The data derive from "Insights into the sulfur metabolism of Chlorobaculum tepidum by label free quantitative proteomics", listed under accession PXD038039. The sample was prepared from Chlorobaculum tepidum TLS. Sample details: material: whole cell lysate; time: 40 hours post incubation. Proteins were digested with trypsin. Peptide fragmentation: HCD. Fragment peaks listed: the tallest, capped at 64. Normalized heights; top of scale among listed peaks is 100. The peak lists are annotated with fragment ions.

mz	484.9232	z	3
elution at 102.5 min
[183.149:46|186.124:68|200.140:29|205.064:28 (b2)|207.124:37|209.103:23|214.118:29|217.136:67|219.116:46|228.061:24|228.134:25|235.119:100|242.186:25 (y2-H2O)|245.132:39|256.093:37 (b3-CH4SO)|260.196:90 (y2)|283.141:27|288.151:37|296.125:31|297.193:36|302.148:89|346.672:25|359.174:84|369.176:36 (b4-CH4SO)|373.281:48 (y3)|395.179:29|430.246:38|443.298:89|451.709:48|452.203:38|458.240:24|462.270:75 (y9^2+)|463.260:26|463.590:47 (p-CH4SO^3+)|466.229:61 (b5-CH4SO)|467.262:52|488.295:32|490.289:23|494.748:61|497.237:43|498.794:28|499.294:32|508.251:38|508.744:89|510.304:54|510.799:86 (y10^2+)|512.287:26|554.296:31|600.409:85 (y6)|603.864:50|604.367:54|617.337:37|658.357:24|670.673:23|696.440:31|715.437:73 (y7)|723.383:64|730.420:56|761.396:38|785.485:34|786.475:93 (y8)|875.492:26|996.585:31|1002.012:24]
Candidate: M[Oxidation]GDIPHAN[Deamidated]GGLLLK
How sure: confident
Mods: oxidation on M1 and deamidation on N8
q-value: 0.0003
Source protein: Probable phosphoketolase (CT1524, Q8KCA0)
Location: 359-372
Species: Chlorobaculum tepidum
Neutral mass: 1451.748 Da